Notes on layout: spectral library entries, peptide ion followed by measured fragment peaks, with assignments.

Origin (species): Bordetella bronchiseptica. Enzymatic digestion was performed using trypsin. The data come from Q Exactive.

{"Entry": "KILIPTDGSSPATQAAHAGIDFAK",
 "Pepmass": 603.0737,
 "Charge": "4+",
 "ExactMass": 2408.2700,
 "mz": [101.071, 101.108, 102.055, 104.370, 110.072, 119.081, 120.081, 129.066, 129.102, 130.050, 130.086, 136.075, 141.102, 147.113, 153.102, 155.081, 157.061, 157.097, 157.134, 158.093, 159.076, 169.097, 171.112, 173.092, 173.129, 175.119, 185.092, 185.128, 185.165, 186.087, 187.072, 197.128, 197.165, 199.181, 201.032, 201.087, 201.123, 209.103, 213.160, 214.190, 218.150, 227.175, 230.113, 242.077, 252.135, 258.144, 270.145, 276.156, 296.123, 301.150, 302.080, 314.134, 330.075, 337.258, 355.107, 355.270, 365.217, 371.156, 391.179, 398.203, 401.111, 417.460, 440.176, 440.360, 468.354, 470.134, 480.245, 488.142, 492.229, 508.250, 509.199, 527.209, 583.217, 587.355, 605.314, 615.320, 636.301, 650.349, 650.829, 651.341, 666.454, 677.336, 699.362, 699.479, 718.399, 721.383, 805.431, 838.502, 858.446, 865.426, 866.419, 876.471, 907.522, 918.508, 925.533, 929.492, 930.479, 1000.518, 1019.560, 1128.594],
 "relInt": [84, 77, 353, 137, 399, 72, 589, 94, 1000, 238, 387, 239, 379, 605, 100, 95, 77, 161, 266, 71, 122, 412, 185, 93, 73, 170, 82, 95, 120, 83, 81, 71, 506, 377, 228, 91, 112, 90, 89, 144, 224, 296, 114, 81, 91, 221, 123, 363, 131, 125, 161, 164, 723, 115, 132, 210, 325, 147, 175, 86, 185, 80, 87, 330, 646, 388, 82, 137, 491, 136, 92, 89, 128, 87, 518, 98, 98, 248, 128, 149, 83, 82, 148, 72, 265, 347, 387, 100, 296, 98, 71, 98, 157, 95, 83, 236, 109, 253, 138, 96],
 "ann": ["imm(Q)", "a1", "", "", "imm(H)", "", "imm(F)", "", "y1-H2O", "", "y1-NH3", "", "", "y1", "", "", "", "", "", "", "", "", "", "", "", "", "", "", "", "", "", "", "", "", "", "", "y2-NH3", "", "", "a2", "y2", "", "", "", "int(PAT-H2O)", "", "int(PAT)", "", "int(PTD-H2O)", "int(ATQ)", "", "int(PTD)", "", "b3-H2O", "", "b3", "y3", "int(PTDG)", "", "int(PATQ)", "", "", "", "a4", "b4", "", "y4", "", "", "", "", "", "", "", "", "y12++", "", "y6", "y13++", "", "b6", "", "y14++", "", "", "y7", "", "b8", "y8", "", "", "", "b9-H2O", "", "b9", "", "", "y10", "", ""]}
Confidence: very high, 99%

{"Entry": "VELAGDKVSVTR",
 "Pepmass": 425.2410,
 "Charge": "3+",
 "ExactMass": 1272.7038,
 "mz": [101.071, 102.056, 103.055, 104.542, 104.551, 104.557, 110.072, 112.087, 115.050, 116.071, 120.073, 120.081, 123.334, 127.087, 129.103, 130.086, 136.076, 138.055, 143.082, 143.118, 147.113, 151.098, 157.133, 158.092, 159.076, 171.113, 175.119, 185.055, 185.129, 187.108, 187.145, 191.118, 197.129, 199.180, 201.123, 207.112, 215.139, 219.114, 226.118, 228.632, 229.099, 229.119, 231.113, 244.093, 259.140, 283.140, 288.202, 375.234, 390.165, 391.294, 400.221, 402.248, 416.263, 418.205, 435.284, 452.224, 453.492, 462.266, 466.763, 471.258, 517.309, 523.301, 530.348, 559.356, 561.334, 567.245, 600.346, 606.272, 612.309, 616.384, 634.325, 671.382, 689.441, 690.433, 703.403, 735.375, 861.474, 932.514],
 "relInt": [107, 338, 63, 57, 216, 92, 397, 85, 78, 74, 85, 1000, 62, 83, 929, 161, 345, 96, 69, 245, 256, 78, 469, 209, 112, 126, 605, 73, 321, 207, 118, 78, 121, 111, 706, 83, 325, 75, 124, 58, 54, 384, 76, 84, 97, 84, 96, 94, 67, 63, 75, 63, 129, 112, 67, 91, 67, 642, 142, 62, 227, 91, 76, 80, 480, 85, 150, 72, 96, 70, 64, 114, 118, 90, 118, 69, 197, 153],
 "ann": ["", "imm(E)", "", "", "", "", "", "imm(R-NH3)", "", "", "", "", "", "", "", "", "", "", "", "", "", "", "", "y1-NH3", "", "", "y1", "", "", "", "", "", "", "", "a2", "", "", "", "", "", "", "b2", "", "int(AGD)", "y2-NH3", "", "", "y3", "", "", "int(GDKV)", "", "", "", "", "", "", "y4", "y9++", "", "", "y10++", "", "", "y5", "", "", "", "", "", "", "", "y6", "", "", "", "y8", "y9"]}
Confidence: very high, 99%

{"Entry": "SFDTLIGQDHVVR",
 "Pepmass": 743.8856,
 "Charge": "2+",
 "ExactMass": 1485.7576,
 "mz": [101.071, 102.055, 104.053, 104.408, 104.415, 110.071, 112.087, 120.081, 129.066, 129.102, 130.086, 136.076, 141.102, 147.113, 157.097, 159.092, 159.113, 162.091, 169.097, 169.133, 171.076, 171.112, 173.129, 175.119, 183.149, 185.092, 185.128, 185.165, 186.088, 186.123, 187.107, 187.144, 189.087, 197.128, 198.058, 199.071, 199.107, 199.180, 200.138, 201.085, 201.123, 207.112, 209.139, 212.102, 213.087, 213.159, 215.138, 217.081, 219.150, 225.098, 228.134, 235.107, 253.092, 258.106, 263.100, 263.140, 271.176, 274.186, 286.137, 303.172, 304.165, 312.155, 313.153, 324.093, 330.165, 346.139, 350.135, 373.255, 411.233, 417.663, 428.261, 433.171, 451.181, 502.220, 510.313, 518.262, 536.274, 537.240, 541.338, 546.256, 552.138, 564.260, 568.148, 625.341, 636.306, 637.309, 652.378, 672.333, 736.330, 753.392, 754.406, 758.437, 810.420, 814.438, 923.507, 959.434, 1001.250, 1036.582, 1137.632, 1252.661],
 "relInt": [175, 76, 52, 80, 136, 319, 72, 523, 75, 547, 113, 305, 64, 243, 140, 65, 83, 88, 93, 133, 82, 54, 59, 617, 64, 114, 50, 94, 52, 62, 73, 144, 89, 99, 84, 55, 46, 99, 49, 53, 97, 1000, 56, 69, 183, 62, 127, 247, 52, 55, 95, 358, 47, 81, 104, 49, 49, 123, 47, 83, 48, 206, 67, 58, 86, 56, 241, 57, 63, 80, 123, 314, 204, 51, 465, 82, 88, 65, 52, 116, 53, 105, 48, 85, 57, 77, 71, 56, 102, 76, 63, 56, 932, 53, 593, 97, 48, 131, 104, 128],
 "ann": ["imm(Q)", "", "", "", "", "imm(H)", "imm(R-NH3)", "imm(F)", "", "", "", "", "", "", "", "", "", "", "", "", "", "int(IG)", "", "y1", "", "", "", "", "int(GQ)", "", "", "int(TL-CO)", "int(DT-CO)", "int(TL-H2O)", "", "int(DT-H2O)", "", "", "", "", "", "a2", "", "", "", "", "int(TL)", "int(DT)", "", "int(DH-CO)", "", "b2", "int(DH)", "", "int(FD)", "", "", "y2", "", "", "", "int(DTL-H2O)", "", "", "int(DTL)", "", "b3", "y3", "", "", "", "b4-H2O", "b4", "", "y4", "", "a5", "", "", "b5-H2O", "", "b5", "", "y5", "", "", "", "", "", "y6", "", "", "y7", "", "y8", "", "", "y9", "y10", "y11"]}
Confidence: very high, 99%

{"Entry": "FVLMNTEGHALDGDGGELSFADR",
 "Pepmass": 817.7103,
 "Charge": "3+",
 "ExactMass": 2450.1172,
 "mz": [101.071, 102.055, 103.054, 104.053, 110.072, 112.087, 115.050, 115.087, 120.081, 129.102, 130.086, 136.076, 141.066, 147.113, 157.133, 158.092, 159.076, 159.092, 167.093, 169.097, 169.133, 171.149, 175.119, 183.149, 185.128, 185.165, 186.087, 187.071, 195.089, 197.128, 198.087, 199.144, 201.123, 209.104, 211.144, 213.159, 215.138, 216.097, 217.137, 219.149, 235.108, 244.092, 245.131, 246.090, 247.144, 266.125, 273.119, 281.124, 288.201, 290.147, 294.180, 324.130, 344.154, 359.174, 360.228, 361.183, 397.182, 496.211, 508.252, 511.225, 512.285, 539.218, 595.283, 610.255, 642.260, 670.259, 708.366, 741.289, 755.350, 780.356, 783.344, 808.864, 809.369, 826.390, 837.401, 838.363, 854.379, 894.430, 895.421, 951.451, 967.470, 972.424, 980.936, 1010.409, 1046.454, 1046.955, 1066.481, 1082.487, 1083.505, 1094.484, 1095.001, 1102.996, 1123.500, 1219.692, 1238.529, 1254.527, 1351.610, 1422.648, 1559.703, 1616.733],
 "relInt": [27, 76, 40, 35, 169, 18, 26, 17, 1000, 92, 25, 64, 29, 28, 31, 46, 21, 30, 28, 16, 119, 21, 250, 33, 20, 37, 29, 34, 42, 24, 18, 16, 22, 45, 27, 28, 19, 41, 93, 743, 16, 34, 39, 26, 490, 38, 16, 17, 17, 26, 18, 26, 19, 16, 105, 46, 16, 18, 78, 24, 16, 29, 149, 30, 23, 23, 104, 30, 29, 28, 42, 18, 19, 16, 30, 22, 46, 32, 18, 175, 24, 21, 30, 18, 32, 51, 26, 26, 16, 25, 18, 43, 155, 17, 113, 17, 101, 107, 16, 33],
 "ann": ["", "imm(E)", "", "imm(M)", "imm(H)", "imm(R-NH3)", "int(GG)", "", "imm(F)", "", "", "", "", "", "int(AL-CO)", "y1-NH3", "int(EG-CO)", "", "int(GH-CO)", "", "", "", "y1", "", "int(AL)", "int(VL-CO)", "", "int(EG)", "int(GH)", "", "int(NT-H2O)", "", "int(LS)", "int(HA)", "", "int(VL)", "", "int(NT)", "int(LM-CO)", "a2", "int(SF)", "int(GGE)", "int(LM)", "int(MN)", "b2", "int(GHA)", "y2-NH3", "", "", "y2", "", "int(EGH)", "y3-NH3", "int(LMN)", "b3", "y3", "", "", "y4", "", "", "", "y5", "", "", "", "y6", "", "", "y15++", "", "y16++", "y16++ iso1", "", "", "", "", "y8", "", "y9", "", "y19-NH3++", "y19++", "", "y20++", "y20++ iso1", "y10", "", "", "y21-NH3++", "", "y21++", "y11", "", "y12", "", "y13", "y14", "y15", "y16"]}
Confidence: very high, 99%